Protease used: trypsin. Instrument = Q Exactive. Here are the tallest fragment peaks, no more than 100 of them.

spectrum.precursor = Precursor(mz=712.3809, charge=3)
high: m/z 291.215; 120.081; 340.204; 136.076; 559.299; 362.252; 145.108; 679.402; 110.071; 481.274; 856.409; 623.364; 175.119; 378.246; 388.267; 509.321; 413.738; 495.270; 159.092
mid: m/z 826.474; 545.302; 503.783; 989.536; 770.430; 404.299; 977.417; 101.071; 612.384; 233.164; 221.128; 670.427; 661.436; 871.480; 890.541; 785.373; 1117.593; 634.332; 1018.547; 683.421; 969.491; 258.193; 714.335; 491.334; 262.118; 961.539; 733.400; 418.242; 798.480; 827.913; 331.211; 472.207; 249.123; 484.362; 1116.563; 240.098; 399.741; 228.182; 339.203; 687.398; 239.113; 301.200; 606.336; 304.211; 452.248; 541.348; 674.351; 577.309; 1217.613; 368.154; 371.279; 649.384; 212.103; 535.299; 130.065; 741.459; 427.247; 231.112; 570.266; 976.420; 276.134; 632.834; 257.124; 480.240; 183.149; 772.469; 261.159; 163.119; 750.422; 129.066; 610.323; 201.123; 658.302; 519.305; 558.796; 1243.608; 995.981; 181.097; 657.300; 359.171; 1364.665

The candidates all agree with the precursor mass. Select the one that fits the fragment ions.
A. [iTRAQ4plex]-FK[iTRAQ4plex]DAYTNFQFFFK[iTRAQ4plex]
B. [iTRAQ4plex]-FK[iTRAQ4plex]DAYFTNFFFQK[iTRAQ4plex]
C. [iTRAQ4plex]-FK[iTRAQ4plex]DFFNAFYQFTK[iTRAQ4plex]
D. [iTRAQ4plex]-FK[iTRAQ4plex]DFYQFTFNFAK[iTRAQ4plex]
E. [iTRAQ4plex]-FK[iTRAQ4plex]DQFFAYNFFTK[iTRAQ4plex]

D. Number of matched b and y ions: 3 for A, 3 for B, 5 for C, 16 for D and 3 for E.

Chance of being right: 0.99
Ions assigned:
  101.071 Imm-Q
  120.081 Imm-F
  136.076 Imm-Y
  145.108 intact tag
  221.128 internal-FT-CO
  231.112 internal-FT-H2O
  249.123 internal-FT
  262.118 internal-FN
  276.134 internal-QF
  291.215 y1
  340.204 b3++
  362.252 y2
  413.738 b4++
  495.270 b5++
  509.321 y3
  535.299 internal-K[iTRAQ4plex]DF
  559.299 b6++
  606.336 y4-NH3
  623.364 y4
  632.834 b7++
  674.351 b8-H2O++
  679.402 b3
  770.430 y5
  798.480 a4
  826.474 b4
  871.480 y6
  961.539 a5
  989.536 b5
  1018.547 y7
  1117.593 b6